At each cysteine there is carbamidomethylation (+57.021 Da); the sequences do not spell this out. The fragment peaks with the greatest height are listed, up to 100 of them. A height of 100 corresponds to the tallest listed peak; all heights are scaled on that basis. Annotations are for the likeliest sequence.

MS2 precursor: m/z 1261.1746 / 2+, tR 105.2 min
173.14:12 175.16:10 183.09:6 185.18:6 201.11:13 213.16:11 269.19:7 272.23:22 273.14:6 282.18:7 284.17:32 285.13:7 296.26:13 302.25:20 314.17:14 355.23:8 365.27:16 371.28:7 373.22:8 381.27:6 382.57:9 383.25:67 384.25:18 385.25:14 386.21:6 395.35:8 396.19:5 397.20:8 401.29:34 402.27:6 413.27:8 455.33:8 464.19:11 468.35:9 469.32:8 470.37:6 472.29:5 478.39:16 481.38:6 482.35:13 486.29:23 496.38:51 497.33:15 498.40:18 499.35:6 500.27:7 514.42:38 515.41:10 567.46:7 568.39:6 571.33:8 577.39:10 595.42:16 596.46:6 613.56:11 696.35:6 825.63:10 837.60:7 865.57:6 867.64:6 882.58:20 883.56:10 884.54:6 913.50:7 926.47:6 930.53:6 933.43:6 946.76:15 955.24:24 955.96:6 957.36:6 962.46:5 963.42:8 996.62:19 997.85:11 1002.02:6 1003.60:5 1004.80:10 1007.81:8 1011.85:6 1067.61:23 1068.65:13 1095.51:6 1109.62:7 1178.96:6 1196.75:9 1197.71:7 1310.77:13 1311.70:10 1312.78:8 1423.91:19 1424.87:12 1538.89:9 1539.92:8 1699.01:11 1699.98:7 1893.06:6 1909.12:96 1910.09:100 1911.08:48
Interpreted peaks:
y1	175.16
y2	272.23
y4	498.40
y7	825.63
y8	882.58
y9	996.62
y10	1067.61
y11	1196.75
y12	1310.77
y13	1423.91
y14	1538.89
y15	1699.01
y17	1909.12
y17^2	955.24
y18^2	1004.80
b2	201.11
b3	302.25
b4	401.29
b5	514.42
b6	613.56
y4-NH3	481.38
y8-NH3	865.57
b2-H2O	183.09
b3-H2O	284.17
b4-H2O	383.25
b5-H2O	496.38
b6-H2O	595.42
a2	173.14
a4	373.22
b4-H2O+i	384.25
b4+i	402.27
b5-H2O+i	497.33
y4+i	499.35
b5+i	515.41
y8+i	883.56
y10+i	1068.65
y11+i	1197.71
y12+i	1311.70
y13+i	1424.87
y14+i	1539.92
y15+i	1699.98
y17+i	1910.09
Suggested sequence: SLTVLVPLCDLNEANGPTELLPR
Confidence: confident
Other contenders: none in contention
Theoretical neutral mass: 2520.3258 Da | Mass error: +3.5 ppm | Intensity explained: 62% | From protein: Phytanoyl-CoA dioxygenase (PhyH) superfamily protein (TGME49_313970, S8EXT4) | Residues: 763-785 | Neutral mass: 2520.335 Da | Stretches of unproven order: S1-L2, P7-L8, P17-E19

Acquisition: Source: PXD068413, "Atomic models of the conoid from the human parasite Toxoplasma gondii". The origin of the sample is Toxoplasma gondii. Enzymatic digestion was performed using trypsin. For these measurements the instrument was Orbitrap Eclipse. Fragment m/z values are accurate only to about 0.5.